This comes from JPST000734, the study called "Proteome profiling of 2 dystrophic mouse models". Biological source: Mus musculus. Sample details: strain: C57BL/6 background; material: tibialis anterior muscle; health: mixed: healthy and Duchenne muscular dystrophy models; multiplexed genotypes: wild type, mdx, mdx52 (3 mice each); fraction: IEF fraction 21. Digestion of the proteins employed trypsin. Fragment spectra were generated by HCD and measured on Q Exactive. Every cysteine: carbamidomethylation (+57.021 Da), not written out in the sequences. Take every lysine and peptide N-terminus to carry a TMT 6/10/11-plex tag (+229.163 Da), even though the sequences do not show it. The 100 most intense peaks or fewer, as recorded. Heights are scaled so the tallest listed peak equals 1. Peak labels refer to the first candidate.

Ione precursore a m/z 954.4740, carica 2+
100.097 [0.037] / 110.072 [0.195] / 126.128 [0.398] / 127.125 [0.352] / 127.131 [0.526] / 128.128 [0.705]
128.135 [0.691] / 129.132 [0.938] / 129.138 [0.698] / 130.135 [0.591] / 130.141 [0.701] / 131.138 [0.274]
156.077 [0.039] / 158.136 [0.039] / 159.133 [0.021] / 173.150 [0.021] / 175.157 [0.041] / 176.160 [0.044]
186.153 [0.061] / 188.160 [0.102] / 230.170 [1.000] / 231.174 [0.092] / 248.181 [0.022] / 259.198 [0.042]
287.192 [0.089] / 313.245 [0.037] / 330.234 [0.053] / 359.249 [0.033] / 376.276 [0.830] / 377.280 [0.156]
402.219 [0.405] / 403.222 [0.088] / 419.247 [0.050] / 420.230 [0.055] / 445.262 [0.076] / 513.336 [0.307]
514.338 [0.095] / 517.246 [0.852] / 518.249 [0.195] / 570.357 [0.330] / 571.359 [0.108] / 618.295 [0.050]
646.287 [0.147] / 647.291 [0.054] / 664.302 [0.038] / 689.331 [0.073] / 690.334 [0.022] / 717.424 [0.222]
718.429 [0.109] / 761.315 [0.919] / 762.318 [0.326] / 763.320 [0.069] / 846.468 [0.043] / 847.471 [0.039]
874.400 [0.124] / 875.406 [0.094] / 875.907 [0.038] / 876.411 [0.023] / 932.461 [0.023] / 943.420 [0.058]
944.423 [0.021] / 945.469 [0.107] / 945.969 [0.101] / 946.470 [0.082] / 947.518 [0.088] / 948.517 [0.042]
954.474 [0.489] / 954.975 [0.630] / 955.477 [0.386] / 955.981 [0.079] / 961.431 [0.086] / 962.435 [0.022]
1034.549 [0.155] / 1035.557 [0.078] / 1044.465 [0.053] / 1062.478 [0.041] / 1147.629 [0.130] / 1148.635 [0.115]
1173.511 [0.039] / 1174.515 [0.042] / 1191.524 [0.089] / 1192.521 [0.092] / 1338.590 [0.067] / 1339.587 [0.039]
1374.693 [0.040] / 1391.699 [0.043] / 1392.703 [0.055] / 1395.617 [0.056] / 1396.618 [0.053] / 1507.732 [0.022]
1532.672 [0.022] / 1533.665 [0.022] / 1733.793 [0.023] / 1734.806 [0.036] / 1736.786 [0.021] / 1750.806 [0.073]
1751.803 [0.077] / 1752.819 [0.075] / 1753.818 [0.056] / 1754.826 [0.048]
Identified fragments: y1 = 376.28, y2 = 513.34, y3 = 570.36, y4 = 717.42, y5 = 846.47, y6 = 947.52, y7 = 1034.55, y8 = 1147.63, y10 = 1391.70, b1 = 287.19, b2 = 402.22, b3 = 517.25, b4 = 646.29, b5 = 761.32, b6 = 874.40, b7 = 961.43, b8 = 1062.48, b9 = 1191.52, b10 = 1338.59, b11 = 1395.62, b12 = 1532.67, y1-NH3 = 359.25, b7-H2O = 943.42, b8-H2O = 1044.47, b9-H2O = 1173.51, a1 = 259.20, a4 = 618.30, p-H2O++ = 945.47, p++ = 954.47, Imm-H = 110.07, whole tag = 230.17, reporter ion = 126.13, reporter ion = 127.13, reporter ion = 127.13, reporter ion = 128.13, reporter ion = 128.14, reporter ion = 129.13, reporter ion = 129.14, reporter ion = 130.14, reporter ion = 130.14, reporter ion = 131.14, whole tag isotope = 231.17, y1 isotope = 377.28, b2 isotope = 403.22, y2 isotope = 514.34, b3 isotope = 518.25, y3 isotope = 571.36, b4 isotope = 647.29, y4 isotope = 718.43, b5 isotope = 762.32, b5 2nd isotope = 763.32, y5 isotope = 847.47, b6 isotope = 875.41, b6 2nd isotope = 876.41, b7-H2O isotope = 944.42, p-H2O++ isotope = 945.97, p-H2O++ 2nd isotope = 946.47, y6 isotope = 948.52, p++ isotope = 954.98, p++ 2nd isotope = 955.48, p++ 3rd isotope = 955.98, b7 isotope = 962.44, y7 isotope = 1035.56, y8 isotope = 1148.64, b9-H2O isotope = 1174.52, b9 isotope = 1192.52, b10 isotope = 1339.59, y10 isotope = 1392.70, b11 isotope = 1396.62, b12 isotope = 1533.67
Possible identities:
1. GDDEDISTEFGHK [99%]
Molecular formula: C76[13C]8H128N18[15N]2O30
Monoisotopic mass: 1906.9314 Da
Precursor mass error: +1.1 ppm
Cleavages seen: 12 of 12
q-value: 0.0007
Source protein: Histidine-rich calcium-binding protein (Hrc, Q9WVE4)
Protein positions: 468-480
Neutral mass: 1906.933 Da